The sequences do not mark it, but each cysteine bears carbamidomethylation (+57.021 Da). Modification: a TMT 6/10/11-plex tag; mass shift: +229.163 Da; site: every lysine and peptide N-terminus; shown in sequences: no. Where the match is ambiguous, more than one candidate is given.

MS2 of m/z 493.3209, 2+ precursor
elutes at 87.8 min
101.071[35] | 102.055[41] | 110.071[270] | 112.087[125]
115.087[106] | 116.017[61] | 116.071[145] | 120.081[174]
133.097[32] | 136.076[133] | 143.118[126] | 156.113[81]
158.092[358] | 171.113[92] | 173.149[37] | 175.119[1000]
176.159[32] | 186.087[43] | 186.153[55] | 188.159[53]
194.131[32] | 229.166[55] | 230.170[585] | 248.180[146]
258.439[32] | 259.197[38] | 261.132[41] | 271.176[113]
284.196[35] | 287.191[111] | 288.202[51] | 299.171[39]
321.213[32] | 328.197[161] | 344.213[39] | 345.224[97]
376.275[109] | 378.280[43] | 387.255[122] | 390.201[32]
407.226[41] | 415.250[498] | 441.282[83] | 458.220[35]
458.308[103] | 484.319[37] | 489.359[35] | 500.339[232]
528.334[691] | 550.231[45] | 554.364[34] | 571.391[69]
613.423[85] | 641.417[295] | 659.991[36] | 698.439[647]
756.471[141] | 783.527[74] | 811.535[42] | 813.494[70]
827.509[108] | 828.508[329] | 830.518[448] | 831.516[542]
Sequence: GQLLGLR
Match confidence: favoured
Other contenders: GQILGIR, outside chance
I/L variants: identical fragment masses.
Peak annotations for the first candidate: imm. Q 101.071, imm. R-NH3 112.087, int(LG-CO) 143.118, y1-NH3 158.092, int(LG) 171.113, y1 175.119, tag ion 230.170, a1 259.197, y2-NH3 271.176, int(LLG) 284.196, b1 287.191, y2 288.202, y3-NH3 328.197, y3 345.224, a2 387.255, b2 415.250, y4-NH3 441.282, y4 458.308, p-H2O++ 484.319, a3 500.339, b3 528.334, y5-NH3 554.364, y5 571.391, a4 613.423, b4 641.417, b5 698.439

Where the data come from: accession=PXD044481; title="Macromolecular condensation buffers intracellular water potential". The sample comes from Mus musculus. Sample conditions: material: primary lung fibroblasts; tmt channels: control, hypoosmotic, hyperosmotic, low temperature, high temperature (duplicates) mixed in one run. Digestion of the proteins employed trypsin. Acquisition details: instrument Q Exactive, fragmentation HCD.